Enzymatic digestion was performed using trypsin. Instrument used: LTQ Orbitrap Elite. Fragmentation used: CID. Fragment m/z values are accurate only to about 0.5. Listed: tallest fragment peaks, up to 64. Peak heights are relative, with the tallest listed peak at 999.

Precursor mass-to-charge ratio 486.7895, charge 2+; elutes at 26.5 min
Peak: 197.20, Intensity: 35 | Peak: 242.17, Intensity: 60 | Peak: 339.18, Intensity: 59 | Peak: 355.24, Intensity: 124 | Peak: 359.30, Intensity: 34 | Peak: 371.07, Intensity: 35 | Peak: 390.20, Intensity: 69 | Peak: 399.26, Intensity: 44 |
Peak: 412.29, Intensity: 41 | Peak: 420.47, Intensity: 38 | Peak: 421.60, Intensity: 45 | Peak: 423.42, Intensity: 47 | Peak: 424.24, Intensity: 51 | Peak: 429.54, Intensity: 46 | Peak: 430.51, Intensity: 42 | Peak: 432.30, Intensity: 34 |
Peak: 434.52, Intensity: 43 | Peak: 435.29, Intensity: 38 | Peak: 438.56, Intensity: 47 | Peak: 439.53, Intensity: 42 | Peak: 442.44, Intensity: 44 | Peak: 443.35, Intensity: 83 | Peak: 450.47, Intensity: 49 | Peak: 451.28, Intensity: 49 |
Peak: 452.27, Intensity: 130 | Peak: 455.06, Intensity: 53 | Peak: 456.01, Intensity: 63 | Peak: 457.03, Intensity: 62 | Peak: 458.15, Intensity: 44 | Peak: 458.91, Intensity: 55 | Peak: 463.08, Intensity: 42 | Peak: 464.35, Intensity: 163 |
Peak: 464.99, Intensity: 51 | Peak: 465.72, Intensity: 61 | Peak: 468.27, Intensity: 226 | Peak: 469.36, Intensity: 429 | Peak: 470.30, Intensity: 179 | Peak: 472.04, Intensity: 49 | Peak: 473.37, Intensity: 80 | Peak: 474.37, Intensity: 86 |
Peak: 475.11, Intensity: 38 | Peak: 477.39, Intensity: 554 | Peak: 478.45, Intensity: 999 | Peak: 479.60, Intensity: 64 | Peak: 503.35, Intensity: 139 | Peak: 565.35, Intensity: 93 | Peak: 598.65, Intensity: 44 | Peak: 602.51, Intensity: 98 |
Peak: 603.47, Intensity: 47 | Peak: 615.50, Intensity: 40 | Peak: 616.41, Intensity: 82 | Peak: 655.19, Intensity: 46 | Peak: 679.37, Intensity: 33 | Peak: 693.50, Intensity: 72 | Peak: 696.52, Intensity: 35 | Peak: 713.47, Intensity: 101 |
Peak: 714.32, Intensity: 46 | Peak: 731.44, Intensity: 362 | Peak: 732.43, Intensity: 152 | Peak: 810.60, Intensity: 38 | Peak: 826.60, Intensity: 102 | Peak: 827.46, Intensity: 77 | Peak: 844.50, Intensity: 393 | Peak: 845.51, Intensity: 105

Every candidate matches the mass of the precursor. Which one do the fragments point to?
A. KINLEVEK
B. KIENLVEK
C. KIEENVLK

C.

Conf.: almost certain, 99%
Annotation: 359.30 y3, 473.37 y4, 602.51 y5, 731.44 y6, 844.50 y7, 713.47 b6, 826.60 b7, 477.39 precursor-18^2+, 603.47 y5 M+1, 714.32 b6 M+1, 732.43 y6 M+1, 845.51 y7 M+1